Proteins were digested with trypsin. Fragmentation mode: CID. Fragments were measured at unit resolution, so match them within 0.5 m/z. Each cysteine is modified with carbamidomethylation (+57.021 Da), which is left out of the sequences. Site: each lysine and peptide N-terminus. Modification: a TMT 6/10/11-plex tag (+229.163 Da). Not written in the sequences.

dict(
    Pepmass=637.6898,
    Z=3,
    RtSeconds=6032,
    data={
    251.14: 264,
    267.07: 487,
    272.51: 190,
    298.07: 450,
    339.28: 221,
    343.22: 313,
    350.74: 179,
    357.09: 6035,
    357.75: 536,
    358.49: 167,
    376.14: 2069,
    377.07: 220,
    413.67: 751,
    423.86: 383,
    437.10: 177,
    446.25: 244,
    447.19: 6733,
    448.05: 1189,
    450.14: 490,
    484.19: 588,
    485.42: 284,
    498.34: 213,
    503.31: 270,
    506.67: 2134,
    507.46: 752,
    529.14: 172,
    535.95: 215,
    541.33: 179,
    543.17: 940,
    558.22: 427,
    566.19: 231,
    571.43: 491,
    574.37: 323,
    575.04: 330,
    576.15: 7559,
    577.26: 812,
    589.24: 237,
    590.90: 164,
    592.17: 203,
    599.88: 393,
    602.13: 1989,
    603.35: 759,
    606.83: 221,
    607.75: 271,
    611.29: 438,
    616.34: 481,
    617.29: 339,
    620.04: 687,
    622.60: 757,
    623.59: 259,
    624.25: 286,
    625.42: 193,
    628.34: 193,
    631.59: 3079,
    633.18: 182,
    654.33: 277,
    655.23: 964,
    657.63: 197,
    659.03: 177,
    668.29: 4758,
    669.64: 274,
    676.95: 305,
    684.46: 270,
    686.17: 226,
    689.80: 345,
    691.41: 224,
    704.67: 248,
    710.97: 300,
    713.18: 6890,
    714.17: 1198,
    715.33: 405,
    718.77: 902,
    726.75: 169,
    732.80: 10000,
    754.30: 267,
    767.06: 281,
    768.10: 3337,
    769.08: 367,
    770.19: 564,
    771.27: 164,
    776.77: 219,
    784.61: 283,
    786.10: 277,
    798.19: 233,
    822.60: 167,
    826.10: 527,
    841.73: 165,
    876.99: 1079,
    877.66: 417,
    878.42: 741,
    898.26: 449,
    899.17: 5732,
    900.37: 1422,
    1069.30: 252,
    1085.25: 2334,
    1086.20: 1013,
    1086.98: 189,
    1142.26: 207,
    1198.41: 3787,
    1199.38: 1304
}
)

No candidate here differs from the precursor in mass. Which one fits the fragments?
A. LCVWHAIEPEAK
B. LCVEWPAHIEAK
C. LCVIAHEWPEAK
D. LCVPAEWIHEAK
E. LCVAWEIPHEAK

Answer: D, LCVPAEWIHEAK.

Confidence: secure, 99%
Peak labels:
b_10++ 732.80
y_3+ 576.15
y_4+ 713.18
y_2+ 447.19
y_4++ 357.09
b_6+ 899.17
b_9++ 668.29
b_8+ 1198.41
b_11++ 768.10
precursor-H2O+++ 631.59
b_7+ 1085.25
y_6++ 506.67
y_1+ 376.14
b_3+ 602.13
b_8+ isotope 1199.38
y_4+ isotope 714.17
y_2+ isotope 448.05
b_7+ isotope 1086.20
y_9++ 655.23
b_7++ 543.17
y_3+ isotope 577.26
b_5+ 770.19
y_10++ 704.67
y_8++ 606.83
y_1+ isotope 377.07
b_5+ isotope 771.27